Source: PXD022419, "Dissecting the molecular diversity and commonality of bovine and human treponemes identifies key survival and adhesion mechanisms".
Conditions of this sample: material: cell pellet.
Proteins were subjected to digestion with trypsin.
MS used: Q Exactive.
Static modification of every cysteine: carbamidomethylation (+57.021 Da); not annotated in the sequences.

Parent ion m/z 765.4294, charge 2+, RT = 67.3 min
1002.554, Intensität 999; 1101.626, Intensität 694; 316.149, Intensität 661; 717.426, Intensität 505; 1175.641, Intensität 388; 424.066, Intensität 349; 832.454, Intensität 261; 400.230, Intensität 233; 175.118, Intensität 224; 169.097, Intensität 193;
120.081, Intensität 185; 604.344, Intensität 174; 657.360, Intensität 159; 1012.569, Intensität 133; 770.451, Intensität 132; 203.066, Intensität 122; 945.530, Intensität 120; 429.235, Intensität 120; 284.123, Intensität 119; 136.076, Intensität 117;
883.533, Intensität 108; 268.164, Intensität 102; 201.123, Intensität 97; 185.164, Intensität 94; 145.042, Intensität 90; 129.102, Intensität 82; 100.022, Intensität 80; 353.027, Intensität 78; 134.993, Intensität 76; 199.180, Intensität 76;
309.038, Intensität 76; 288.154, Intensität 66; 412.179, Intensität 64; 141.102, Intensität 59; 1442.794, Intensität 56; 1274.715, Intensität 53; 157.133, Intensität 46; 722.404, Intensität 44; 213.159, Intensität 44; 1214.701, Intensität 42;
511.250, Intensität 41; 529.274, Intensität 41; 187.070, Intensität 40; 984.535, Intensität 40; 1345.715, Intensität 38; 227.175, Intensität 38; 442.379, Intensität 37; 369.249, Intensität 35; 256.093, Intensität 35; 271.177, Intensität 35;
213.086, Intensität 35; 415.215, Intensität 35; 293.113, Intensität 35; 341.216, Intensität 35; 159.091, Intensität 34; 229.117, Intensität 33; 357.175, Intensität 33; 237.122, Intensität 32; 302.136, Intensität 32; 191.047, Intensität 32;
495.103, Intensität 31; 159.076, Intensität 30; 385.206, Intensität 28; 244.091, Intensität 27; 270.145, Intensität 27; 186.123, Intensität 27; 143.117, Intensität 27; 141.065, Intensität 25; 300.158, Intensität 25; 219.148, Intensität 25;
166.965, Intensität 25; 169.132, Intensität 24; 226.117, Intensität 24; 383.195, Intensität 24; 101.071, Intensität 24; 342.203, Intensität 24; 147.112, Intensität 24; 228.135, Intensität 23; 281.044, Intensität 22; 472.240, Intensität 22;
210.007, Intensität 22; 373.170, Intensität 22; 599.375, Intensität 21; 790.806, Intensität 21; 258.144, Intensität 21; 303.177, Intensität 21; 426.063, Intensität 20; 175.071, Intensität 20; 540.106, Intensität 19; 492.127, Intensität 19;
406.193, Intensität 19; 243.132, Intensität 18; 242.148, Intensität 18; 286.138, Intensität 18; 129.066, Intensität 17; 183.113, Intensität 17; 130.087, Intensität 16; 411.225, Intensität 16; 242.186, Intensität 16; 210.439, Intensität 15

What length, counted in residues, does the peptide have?
The peptide has 15 residues.

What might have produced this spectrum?
SDIIVGLDIGTSAIR (confident)

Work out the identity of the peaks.
175.118 = y1 | 604.344 = y6 | 717.426 = y7 | 832.454 = y8 | 945.530 = y9 | 1002.554 = y10 | 1101.626 = y11 | 1214.701 = y12 | 1442.794 = y14 | 203.066 = b2 | 316.149 = b3 | 429.235 = b4 | 271.177 = y2-NH3 | 984.535 = y10-H2O | 411.225 = b4-H2O | 175.071 = a2 | 288.154 = a3 | 141.065 = internal GT-H2O | 159.076 = internal GT | 185.164 = internal IV-CO | 199.180 = internal II-CO | 201.123 = internal DI-CO | 213.159 = internal IV | 227.175 = internal II | 229.117 = internal DI | 286.138 = internal GLD | 342.203 = internal DII | 385.206 = internal VGLD